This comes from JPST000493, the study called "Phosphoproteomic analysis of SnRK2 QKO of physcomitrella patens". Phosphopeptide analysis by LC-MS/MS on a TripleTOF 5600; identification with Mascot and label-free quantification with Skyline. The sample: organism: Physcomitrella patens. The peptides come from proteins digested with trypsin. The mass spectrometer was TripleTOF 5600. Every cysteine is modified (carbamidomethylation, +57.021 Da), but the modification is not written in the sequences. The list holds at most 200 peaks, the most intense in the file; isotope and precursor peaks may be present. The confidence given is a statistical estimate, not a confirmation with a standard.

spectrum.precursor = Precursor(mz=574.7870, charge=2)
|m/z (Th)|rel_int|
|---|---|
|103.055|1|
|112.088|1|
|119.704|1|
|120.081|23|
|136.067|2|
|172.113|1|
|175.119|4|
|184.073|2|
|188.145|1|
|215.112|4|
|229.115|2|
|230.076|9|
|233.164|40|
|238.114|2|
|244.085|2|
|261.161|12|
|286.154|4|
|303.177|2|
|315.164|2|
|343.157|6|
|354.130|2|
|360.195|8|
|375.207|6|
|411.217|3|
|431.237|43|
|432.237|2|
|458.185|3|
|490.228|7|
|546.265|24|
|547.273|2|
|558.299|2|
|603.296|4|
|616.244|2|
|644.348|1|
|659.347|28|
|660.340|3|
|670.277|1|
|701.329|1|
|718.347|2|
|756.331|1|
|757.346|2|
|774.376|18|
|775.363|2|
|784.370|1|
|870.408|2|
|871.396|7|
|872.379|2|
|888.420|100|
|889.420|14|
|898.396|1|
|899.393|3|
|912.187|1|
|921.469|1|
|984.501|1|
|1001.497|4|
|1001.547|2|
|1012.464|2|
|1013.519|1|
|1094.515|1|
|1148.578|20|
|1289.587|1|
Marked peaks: 175.119 y1; 303.177 y3; 360.195 y4; 431.237 y5; 546.265 y6; 659.347 y7; 774.376 y8; 888.420 y9; 1001.497 y10; 261.161 b2; 375.207 b3; 490.228 b4; 718.347 b6; 215.112 y2-NH3; 286.154 y3-NH3; 757.346 y8-NH3; 870.408 y9-H2O; 871.396 y9-NH3; 701.329 b6-NH3; 233.164 a2; 1148.578 precursor; 230.076 internal ND; 112.088 R-NH3 immonium; 120.081 F immonium; 432.237 y5 13C; 547.273 y6 13C; 889.420 y9 13C
Hits:
  FINDLDAGAGR, 0.99
Mods: none
Chemical formula: C49H77N15O17
Precursor error: -2.4 ppm
Bond coverage: 9 of 10
Measured neutral mass: 1147.559 Da
Stretches of unproven order: A9-G10